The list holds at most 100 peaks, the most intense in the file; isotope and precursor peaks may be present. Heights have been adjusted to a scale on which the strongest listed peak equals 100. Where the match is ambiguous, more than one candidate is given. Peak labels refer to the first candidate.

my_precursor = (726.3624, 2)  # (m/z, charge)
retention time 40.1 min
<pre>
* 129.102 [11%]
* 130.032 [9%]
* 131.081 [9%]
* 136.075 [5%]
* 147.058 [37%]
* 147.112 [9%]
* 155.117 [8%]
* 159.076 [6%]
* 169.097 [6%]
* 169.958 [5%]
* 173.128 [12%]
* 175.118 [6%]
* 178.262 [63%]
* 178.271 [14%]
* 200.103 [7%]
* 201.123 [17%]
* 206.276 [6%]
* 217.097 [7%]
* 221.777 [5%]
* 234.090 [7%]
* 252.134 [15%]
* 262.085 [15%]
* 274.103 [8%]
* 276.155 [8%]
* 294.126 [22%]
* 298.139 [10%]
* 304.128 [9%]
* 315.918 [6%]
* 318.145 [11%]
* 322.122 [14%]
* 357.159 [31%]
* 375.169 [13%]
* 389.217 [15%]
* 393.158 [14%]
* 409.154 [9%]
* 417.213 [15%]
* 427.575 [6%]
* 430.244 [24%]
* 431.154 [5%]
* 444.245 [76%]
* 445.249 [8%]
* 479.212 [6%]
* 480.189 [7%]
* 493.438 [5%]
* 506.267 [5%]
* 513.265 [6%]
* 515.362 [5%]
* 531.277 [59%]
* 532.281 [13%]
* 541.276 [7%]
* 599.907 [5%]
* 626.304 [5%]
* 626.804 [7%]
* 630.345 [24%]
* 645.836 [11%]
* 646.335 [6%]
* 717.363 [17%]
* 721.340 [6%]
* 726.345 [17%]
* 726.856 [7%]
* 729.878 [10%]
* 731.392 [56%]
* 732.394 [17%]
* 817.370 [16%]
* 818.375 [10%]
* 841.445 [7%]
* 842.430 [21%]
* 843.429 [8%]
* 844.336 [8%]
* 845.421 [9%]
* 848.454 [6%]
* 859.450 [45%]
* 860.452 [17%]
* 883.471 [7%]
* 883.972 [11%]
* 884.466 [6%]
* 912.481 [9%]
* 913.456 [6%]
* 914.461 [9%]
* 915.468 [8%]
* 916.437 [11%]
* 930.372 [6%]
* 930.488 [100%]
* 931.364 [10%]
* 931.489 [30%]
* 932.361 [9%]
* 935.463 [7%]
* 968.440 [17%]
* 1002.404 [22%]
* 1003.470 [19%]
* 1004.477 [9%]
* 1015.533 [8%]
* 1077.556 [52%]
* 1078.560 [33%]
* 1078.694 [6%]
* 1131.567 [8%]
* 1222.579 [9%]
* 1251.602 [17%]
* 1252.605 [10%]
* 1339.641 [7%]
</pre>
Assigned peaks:
ion	m/z
y1-18	129.102
y1	147.112
PA internal	169.097
a2	173.128
AQ internal	200.103
b2	201.123
SC[+71.0371]-28 internal	234.090
SC[+71.0371] internal	262.085
y2	276.155
C[+71.0371]F-28 internal	294.126
PAE internal	298.139
C[+71.0371]F internal	322.122
b3-18	357.159
b3	375.169
C[+71.0371]FA internal	393.158
SC[+71.0371]F internal	409.154
y4	444.245
y4 M+1	445.249
SC[+71.0371]FA internal	480.189
y5-18	513.265
y5	531.277
y5 M+1	532.281
y11^2	626.304
y11^2 M+1	626.804
y6	630.345
parent-18^2	717.363
b6	721.340
y7	731.392
y7 M+1	732.394
y8-18	841.445
y8-17	842.430
y8-17 M+1	843.429
y8	859.450
y8 M+1	860.452
y9-18	912.481
y9-17	913.456
y9	930.488
y9 M+1	931.489
y10	1077.556
y10 M+1	1078.560
y11	1251.602
y11 M+1	1252.605
Candidate: LSC[+71.0371]FAQTVSPAEK (probable, 90%)
Formula: C63H102N16O21S | Intensity explained: 58% | Bond coverage: 10 of 12 | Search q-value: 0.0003 | Source protein: Fascin (FSCN1, A0A8I5NP93) | Precursor neutral mass: 1450.710 Da | Residues whose order the peaks leave open: L1-S2, P10-A11

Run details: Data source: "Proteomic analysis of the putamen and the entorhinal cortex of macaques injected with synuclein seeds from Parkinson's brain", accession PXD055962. Conditions of this sample: organism: Papio (baboon). Peptides were generated by digestion with trypsin. Fragment spectra were generated by HCD and measured on Orbitrap Fusion Lumos.